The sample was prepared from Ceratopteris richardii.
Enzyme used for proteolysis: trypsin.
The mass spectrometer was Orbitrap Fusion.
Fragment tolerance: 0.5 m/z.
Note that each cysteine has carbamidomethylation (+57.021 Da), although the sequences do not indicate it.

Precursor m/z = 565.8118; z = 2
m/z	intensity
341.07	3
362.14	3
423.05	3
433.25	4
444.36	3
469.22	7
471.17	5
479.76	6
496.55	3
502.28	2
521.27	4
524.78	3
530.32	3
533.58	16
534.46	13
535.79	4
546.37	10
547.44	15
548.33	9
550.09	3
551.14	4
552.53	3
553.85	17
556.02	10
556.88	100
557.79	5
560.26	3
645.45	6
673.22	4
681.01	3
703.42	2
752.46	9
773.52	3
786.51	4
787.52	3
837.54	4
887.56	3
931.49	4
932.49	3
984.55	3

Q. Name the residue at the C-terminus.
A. Lysine (K)

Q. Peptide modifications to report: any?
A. No modifications to list.

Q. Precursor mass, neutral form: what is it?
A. The neutral mass is 1129.609 Da, from (m/z − 1.00728) × 2.

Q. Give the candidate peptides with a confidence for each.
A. QASAQVLASQK (99%)

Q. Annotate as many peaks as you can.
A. prec-H2O++ (556.88); y5 (546.37); b8-NH3 (752.46); b5-NH3 (469.22); y6 (645.45); y4 (433.25); y9 (931.49); y3 (362.14); y7 (773.52)

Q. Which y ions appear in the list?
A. y3, y4, y5, y6, y7 and y9.

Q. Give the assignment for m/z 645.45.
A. You are looking at y6 at m/z 645.45, which corresponds to the last 6 residues (VLASQK), charge 1+.

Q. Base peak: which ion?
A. The ion prec-H2O++ accounts for m/z 556.88: the whole peptide after loss of water.

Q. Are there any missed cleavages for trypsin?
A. None.